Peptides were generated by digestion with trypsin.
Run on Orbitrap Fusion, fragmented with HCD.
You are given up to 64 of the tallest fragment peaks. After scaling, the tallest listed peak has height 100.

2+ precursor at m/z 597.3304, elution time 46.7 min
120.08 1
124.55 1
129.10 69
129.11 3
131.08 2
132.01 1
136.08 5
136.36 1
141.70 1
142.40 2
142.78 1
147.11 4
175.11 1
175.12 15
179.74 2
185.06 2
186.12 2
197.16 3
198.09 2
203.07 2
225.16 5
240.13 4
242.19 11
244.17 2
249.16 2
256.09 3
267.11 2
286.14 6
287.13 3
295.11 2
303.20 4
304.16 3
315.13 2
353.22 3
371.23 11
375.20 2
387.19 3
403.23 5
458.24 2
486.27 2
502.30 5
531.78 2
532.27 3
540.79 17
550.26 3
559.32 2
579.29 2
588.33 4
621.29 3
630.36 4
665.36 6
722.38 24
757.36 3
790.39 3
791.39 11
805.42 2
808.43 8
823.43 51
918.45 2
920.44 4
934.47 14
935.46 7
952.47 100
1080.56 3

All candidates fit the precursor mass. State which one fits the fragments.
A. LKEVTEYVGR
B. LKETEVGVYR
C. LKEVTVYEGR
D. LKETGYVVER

LKETGYVVER, candidate D. Number of matched b and y ions: 7 for A, 8 for B, 7 for C and 12 for D.

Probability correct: 99%
Ion assignments: immonium R 129.11 | immonium Y 136.08 | y1 175.12 | b2-NH3 225.16 | b2 242.19 | y2-NH3 287.13 | y2 304.16 | b3-H2O 353.22 | b3 371.23 | y3 403.23 | y4 502.30 | y9-H2O^2 531.78 | y9-NH3^2 532.27 | y9^2 540.79 | precursor-H2O^2 588.33 | y5 665.36 | y6 722.38 | y7-H2O 805.42 | y7 823.43 | y8-H2O 934.47 | y8 952.47 | y9 1080.56